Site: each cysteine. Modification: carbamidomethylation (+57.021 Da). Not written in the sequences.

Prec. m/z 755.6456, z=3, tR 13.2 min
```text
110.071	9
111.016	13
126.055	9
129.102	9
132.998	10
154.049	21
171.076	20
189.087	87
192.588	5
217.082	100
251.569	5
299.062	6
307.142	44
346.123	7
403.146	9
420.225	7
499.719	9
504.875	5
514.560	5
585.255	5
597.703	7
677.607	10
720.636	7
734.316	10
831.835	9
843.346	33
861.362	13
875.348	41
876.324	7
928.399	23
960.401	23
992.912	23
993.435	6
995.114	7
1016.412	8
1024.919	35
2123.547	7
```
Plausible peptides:
- SEEGLSCM[+15.9949]NKDHGCSHICK (0.99)
Modifications: oxidation on M8 | Molecular formula: C87H141N29O34S4 | Theoretical neutral mass: 2263.9079 Da | Precursor error: +3.1 ppm | Explained intensity: 72% | From protein: Signal peptide, CUB and EGF-like domain-containing protein 2 (SCUBE2, Q9NQ36) | Stretches of unproven order: S1-E2, C7-D11, G13-H16, C18-K19
Identified fragments: b2 217.082; a2 189.087; y2 307.142; y14++ 875.348; y17++ 1024.919; y7-H2O 843.346; y16-CH4SO++ 928.399; y16++ 960.401; y7 861.362; y1-H2O 129.102; immonium H 110.071; b4 403.146; y8++ 499.719; y13++ 831.835; y17-NH3++ 1016.412; b3 346.123; y3 420.225; b6-H2O 585.255

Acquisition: The sample was obtained from Homo sapiens. Sample conditions: material: urine; clinical group: healthy; extract: protein fraction (ultrafiltration retentate, digested); fraction: fraction 7-9; method: LC-MS/MS, Q Exactive. Method used for fragmentation: HCD.